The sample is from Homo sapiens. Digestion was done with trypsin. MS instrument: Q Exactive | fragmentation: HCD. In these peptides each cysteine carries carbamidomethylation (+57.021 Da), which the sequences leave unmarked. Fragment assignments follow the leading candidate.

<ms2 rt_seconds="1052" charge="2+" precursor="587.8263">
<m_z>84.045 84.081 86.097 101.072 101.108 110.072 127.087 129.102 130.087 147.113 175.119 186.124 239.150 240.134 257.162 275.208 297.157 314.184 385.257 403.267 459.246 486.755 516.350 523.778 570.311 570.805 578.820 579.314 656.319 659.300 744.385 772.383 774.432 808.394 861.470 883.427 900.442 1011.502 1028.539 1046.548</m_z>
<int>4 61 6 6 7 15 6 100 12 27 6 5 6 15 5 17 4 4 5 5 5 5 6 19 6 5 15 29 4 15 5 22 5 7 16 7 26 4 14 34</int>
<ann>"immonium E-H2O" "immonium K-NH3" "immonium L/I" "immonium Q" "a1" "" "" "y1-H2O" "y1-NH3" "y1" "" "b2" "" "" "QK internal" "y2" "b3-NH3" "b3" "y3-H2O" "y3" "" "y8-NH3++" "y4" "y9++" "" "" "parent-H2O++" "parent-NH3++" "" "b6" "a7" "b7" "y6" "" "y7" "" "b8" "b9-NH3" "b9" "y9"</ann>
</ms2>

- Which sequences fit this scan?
  KGQSEEIQKK [0.99]

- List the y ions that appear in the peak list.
  y1, y2, y3, y4, y6, y7 and y9.

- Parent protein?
  Large ribosomal subunit protein eL24 (RPL24, P83731), residues 61 to 70.

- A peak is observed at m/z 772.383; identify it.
  The ion at m/z 772.383 is b7, corresponding to the first 7 residues (KGQSEEI), charge 1+.

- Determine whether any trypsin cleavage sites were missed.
  2 in total, after K1 and K9.